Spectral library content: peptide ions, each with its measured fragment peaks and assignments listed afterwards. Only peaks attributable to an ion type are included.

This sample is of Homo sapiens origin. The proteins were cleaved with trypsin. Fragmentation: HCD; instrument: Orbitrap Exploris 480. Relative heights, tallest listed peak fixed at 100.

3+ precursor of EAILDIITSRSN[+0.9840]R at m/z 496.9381
173.092 [11] <a2>,
175.119 [15] <y1>,
183.077 [12] <b2-18>,
201.087 [16] <b2>,
296.161 [11] <b3-18>,
342.202 [9] <int. ILD>,
361.183 [13] <y6^2>,
417.725 [19] <y7^2>,
474.268 [44] <y8^2>,
531.781 [100] <y9^2>,
588.323 [94] <y10^2>,
644.865 [18] <y11^2>,
645.367 [20] <y11^2 isotope>,
704.330 [6] <y6-17>
Confidence: fairly confident

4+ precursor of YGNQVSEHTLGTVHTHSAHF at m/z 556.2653
120.081 [26] <F immonium>,
136.076 [100] <Y immonium>,
166.086 [5] <y1>,
193.097 [7] <a2>,
215.139 [5] <int. TL>,
221.092 [9] <b2>,
243.109 [6] <int. NQ>,
300.131 [6] <int. GNQ>,
303.146 [11] <y2>,
342.178 [5] <int. NQV>,
409.689 [5] <y7-18^2>,
418.693 [7] <y7^2>,
547.261 [5] <y10^2>,
554.267 [7] <y15^3>,
554.600 [10] <y15^3 isotope>,
562.265 [5] <b5>,
587.289 [5] <y16^3>,
598.271 [6] <y5>,
603.804 [6] <y11^2>,
686.996 [22] <y19^3>,
699.321 [8] <y6>,
722.859 [6] <y13^2>,
830.895 [11] <y15^2>,
831.396 [12] <y15^2 isotope>,
880.430 [13] <y16^2>,
1093.517 [9] <y10>
Confidence: confident